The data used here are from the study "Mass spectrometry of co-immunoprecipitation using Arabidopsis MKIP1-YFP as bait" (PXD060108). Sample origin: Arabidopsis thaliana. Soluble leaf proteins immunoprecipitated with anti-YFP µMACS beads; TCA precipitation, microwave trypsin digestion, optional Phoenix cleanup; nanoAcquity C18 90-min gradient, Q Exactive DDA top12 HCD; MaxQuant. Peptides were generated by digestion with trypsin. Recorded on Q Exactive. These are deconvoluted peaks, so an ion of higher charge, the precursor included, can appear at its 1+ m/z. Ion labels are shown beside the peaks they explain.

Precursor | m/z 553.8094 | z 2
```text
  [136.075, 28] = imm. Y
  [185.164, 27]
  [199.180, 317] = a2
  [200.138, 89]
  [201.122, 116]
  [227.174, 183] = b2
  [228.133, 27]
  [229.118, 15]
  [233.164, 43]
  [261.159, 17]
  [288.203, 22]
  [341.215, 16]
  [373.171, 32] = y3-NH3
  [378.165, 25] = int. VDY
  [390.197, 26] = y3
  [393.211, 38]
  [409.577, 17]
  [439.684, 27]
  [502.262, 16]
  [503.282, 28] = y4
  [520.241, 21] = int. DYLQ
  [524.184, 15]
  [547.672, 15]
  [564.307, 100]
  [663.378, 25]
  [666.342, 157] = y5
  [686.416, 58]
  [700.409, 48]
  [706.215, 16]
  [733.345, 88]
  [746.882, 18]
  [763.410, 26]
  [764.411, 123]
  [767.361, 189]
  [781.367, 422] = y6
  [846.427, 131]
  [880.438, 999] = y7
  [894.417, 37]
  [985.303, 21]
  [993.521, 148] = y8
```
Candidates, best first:
1. ILVDYLQDK (confident)
Modifications: none
Elemental formula: C51H83N11O16
Error: +2.1 ppm
Explained intensity: 63%
Cleavages seen: 6 of 8
Neutral mass: 1105.604 Da
Order not fixed by the main ion series: Q7-K9